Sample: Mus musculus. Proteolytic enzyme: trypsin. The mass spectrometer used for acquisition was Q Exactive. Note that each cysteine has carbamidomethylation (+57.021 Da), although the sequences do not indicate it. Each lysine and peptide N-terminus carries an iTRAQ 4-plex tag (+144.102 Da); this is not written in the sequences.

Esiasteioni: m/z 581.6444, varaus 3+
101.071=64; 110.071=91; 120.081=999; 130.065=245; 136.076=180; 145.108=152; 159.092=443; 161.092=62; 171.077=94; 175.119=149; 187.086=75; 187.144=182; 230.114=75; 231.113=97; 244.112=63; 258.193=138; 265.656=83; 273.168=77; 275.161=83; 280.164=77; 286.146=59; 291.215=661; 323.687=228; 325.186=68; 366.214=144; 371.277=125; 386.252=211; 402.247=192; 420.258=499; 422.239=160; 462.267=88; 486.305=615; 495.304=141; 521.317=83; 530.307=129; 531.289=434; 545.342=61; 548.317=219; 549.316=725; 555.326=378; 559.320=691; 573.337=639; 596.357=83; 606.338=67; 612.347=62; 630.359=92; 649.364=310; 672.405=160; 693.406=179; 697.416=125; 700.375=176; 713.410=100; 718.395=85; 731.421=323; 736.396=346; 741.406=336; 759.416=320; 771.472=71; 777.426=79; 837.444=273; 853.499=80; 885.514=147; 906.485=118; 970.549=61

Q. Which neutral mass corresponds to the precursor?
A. 1741.911 Da, the result of (m/z minus 1.00728) times 3.

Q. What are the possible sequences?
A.
* LLDSWFTSTQEK - 99%

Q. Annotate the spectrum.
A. 101.071 = immonium Q; 120.081 = immonium F; 145.108 = tag ion; 159.092 = immonium W; 230.114 = internal TQ; 258.193 = b1; 265.656 = y3-H2O^2; 291.215 = y1; 325.186 = y4^2; 371.277 = b2; 402.247 = y2-H2O; 420.258 = y2; 486.305 = b3; 530.307 = y3-H2O; 531.289 = y3-NH3; 545.342 = a4; 548.317 = y3; 555.326 = b4-H2O; 573.337 = b4; 649.364 = y4; 731.421 = a5; 736.396 = y5; 741.406 = b5-H2O; 759.416 = b5; 837.444 = y6; 906.485 = b6

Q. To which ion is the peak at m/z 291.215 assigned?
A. The annotation at m/z 291.215 is y1, which stands for the last residue (K), charge 1+.

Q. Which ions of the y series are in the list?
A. y1, y2, y3, y4, y5 and y6.